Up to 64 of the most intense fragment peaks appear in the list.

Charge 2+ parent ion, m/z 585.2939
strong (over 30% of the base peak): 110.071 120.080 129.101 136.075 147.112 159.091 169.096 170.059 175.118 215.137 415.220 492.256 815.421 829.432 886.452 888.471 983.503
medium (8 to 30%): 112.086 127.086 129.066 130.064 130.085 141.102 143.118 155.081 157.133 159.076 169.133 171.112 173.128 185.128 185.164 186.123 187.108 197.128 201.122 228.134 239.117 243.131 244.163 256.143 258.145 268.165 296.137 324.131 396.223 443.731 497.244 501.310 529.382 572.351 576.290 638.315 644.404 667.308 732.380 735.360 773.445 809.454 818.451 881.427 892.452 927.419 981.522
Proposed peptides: {"WPGPC[+57.0215]ANLVR": "90%"}
Mods: carbamidomethylation on C5
Molecular formula: C52H80N16O13S
Calculated mass: 1168.5811 Da
Error: -6.7 ppm
Bonds covered: 7 of 9
From protein: Isoform 2 of Collagen alpha-1(XXVI) chain (COL26A1, Q96A83-2)
Location: 85-94
Species: Homo sapiens
Measured neutral mass: 1168.573 Da
Order taken from the database: N7-V9
Ion assignments: y1 175.12 | y4 501.31 | y5 572.35 | y6 732.38 | y7 829.43 | y7^2+ 415.22 | y8 886.45 | y8^2+ 443.73 | y9 983.50 | y9^2+ 492.26 | a2 256.14 | prec-H2O^2+ 576.29 | immonium R-NH3 112.09 | immonium W 159.09

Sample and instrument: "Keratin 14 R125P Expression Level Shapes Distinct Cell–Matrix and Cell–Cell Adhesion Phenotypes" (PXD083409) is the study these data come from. Species of origin: Homo sapiens. Recorded for this sample: material: integrin adhesion complexes from keratinocytes; time: 72 h culture; extract: DTBP-crosslinked integrin adhesion complex isolation, in-gel trypsin digestion. Digestion enzyme: trypsin. Measurements were performed with Q Exactive HF as the instrument.